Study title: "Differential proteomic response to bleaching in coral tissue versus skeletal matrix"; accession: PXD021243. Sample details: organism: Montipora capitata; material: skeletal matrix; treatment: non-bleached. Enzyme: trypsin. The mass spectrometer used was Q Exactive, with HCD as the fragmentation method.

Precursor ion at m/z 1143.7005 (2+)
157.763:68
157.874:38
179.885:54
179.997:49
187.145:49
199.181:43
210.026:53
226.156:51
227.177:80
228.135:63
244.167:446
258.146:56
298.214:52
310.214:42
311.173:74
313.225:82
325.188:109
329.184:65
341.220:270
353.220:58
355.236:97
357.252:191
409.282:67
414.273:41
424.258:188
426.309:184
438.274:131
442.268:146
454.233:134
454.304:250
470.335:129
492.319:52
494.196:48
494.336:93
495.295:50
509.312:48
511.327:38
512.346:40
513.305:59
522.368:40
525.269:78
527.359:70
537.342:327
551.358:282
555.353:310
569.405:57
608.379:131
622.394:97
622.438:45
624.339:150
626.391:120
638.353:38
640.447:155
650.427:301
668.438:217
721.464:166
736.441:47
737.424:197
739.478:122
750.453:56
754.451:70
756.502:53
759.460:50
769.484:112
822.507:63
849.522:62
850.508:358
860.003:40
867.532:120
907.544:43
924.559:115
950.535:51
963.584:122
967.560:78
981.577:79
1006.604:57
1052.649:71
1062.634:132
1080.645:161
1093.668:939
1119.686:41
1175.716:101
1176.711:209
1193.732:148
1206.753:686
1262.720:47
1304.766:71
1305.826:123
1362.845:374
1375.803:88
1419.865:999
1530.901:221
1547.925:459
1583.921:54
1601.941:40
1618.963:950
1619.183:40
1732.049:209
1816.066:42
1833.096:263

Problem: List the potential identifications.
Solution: LLAGVTIAQGGVLPNIQ(deam)AVLLPK
How sure: 0.98

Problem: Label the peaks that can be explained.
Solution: 1419.865 y14, 1618.963 y16, 1093.668 y10, 1206.753 y11, 1547.925 y15, 244.167 y2, 1362.845 y13, 850.508 b9-NH3, 537.342 b6-H2O, 555.353 b6, 650.427 b7-H2O, 341.220 int LAGV, 1833.096 y18, 454.304 b5, 1530.901 y15-NH3, 668.438 b7, 1176.711 b13-NH3, 1732.049 y17, 357.252 y3, 424.258 int VLPN, 426.309 a5, 721.464 b8-H2O, 1080.645 b12, 640.447 y6, 624.339 int PNIQ(deam)AV, 1193.732 b13, 454.233 int PNIQ(deam), 1062.634 b12-H2O, 438.274 int LPNI, 470.335 y4, 1305.826 y12, 739.478 b8, 867.532 b9, 924.559 b10, 769.484 y7, 325.188 int LPN, 1175.716 b13-H2O, 355.236 b4, 227.177 b2, 981.577 b11, 525.269 int PNIQ(deam)A, 1052.649 a12, 527.359 a6, 329.184 int AGVT, 228.135 int NI, 849.522 b9-H2O, 569.405 y5, 258.146 int GVT, 298.214 b3, 226.156 y2-H2O, 199.181 a2, 1816.066 y18-NH3, 310.214 int VLP, 1601.941 y16-NH3